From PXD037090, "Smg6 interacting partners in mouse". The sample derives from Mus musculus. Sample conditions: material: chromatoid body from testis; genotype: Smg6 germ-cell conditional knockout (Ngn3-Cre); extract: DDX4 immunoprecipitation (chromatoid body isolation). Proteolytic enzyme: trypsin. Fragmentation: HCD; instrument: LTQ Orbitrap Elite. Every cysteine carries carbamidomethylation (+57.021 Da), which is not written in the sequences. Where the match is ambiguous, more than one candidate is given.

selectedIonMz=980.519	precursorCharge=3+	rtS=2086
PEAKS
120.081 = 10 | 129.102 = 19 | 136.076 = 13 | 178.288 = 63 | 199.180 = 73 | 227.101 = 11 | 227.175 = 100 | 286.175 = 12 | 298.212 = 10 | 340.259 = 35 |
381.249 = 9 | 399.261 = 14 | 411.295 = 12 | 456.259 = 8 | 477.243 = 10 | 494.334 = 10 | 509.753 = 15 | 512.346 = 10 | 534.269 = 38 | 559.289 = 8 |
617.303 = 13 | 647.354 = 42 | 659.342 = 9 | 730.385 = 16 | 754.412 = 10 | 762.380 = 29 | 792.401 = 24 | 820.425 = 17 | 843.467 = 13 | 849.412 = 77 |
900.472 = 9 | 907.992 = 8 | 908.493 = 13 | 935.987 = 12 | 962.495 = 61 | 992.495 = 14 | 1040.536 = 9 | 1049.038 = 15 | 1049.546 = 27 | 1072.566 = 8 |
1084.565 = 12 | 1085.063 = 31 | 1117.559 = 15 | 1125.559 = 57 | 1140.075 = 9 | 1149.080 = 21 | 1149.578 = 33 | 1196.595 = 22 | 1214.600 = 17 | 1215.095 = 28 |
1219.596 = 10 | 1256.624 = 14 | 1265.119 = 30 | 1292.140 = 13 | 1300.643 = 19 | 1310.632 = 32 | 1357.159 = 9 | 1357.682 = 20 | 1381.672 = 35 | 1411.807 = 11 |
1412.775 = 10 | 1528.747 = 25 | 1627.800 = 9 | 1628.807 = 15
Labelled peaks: 477.243: y4+ | 534.269: y5+ +G | 647.354: y6+ +L | 762.380: y7+ +D | 849.412: y8+ +S | 962.495: y9+ +L | 1125.559: y10+ +Y | 1196.595: y11+ +A | 1310.632: y12+ +N | 1381.672: y13+ +A | 1528.747: y14+ +F | 1627.800: y15+ +V | 992.495: y19++ | 1049.038: y20++ +L | 1084.565: y21++ +A | 1149.080: y22++ +E | 1214.600: y23++ +M | 1265.119: y24++ +T | 1300.643: y25++ +A | 227.175: b2+ +LL | 340.259: b3+ +L | 411.295: b4+ +A | 512.346: b5+ +T | 843.467: b8+ +MEA | 1411.807: b14+ | 907.992: b18++ | 129.102: y1-H2O+ | 1040.536: y20-NH3++ | 1140.075: y22-H2O++ | 1256.624: y24-NH3++ | 1292.140: y25-NH3++ | 494.334: b5-H2O+ | 754.412: b7-H2O+ | 199.180: a2+ | 286.175: internal-LAT | 298.212: internal-LLA | 399.261: internal-LLAT | 120.081: imm F | 136.076: imm Y | 908.493: b18++ isotope | 1049.546: y20++ isotope | 1149.578: y22++ isotope | 1215.095: y23++ isotope | 1628.807: y15+ isotope
Peptide: LLLATMEALNGGKVFANAYLSDLGGCIK, very strong, 99%
Modified residues: only the fixed ones
Formula: C131H215N33O39S2
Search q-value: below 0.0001
Observed mass: 2938.535 Da
Stretches of unproven order: N10-K13, G25-K28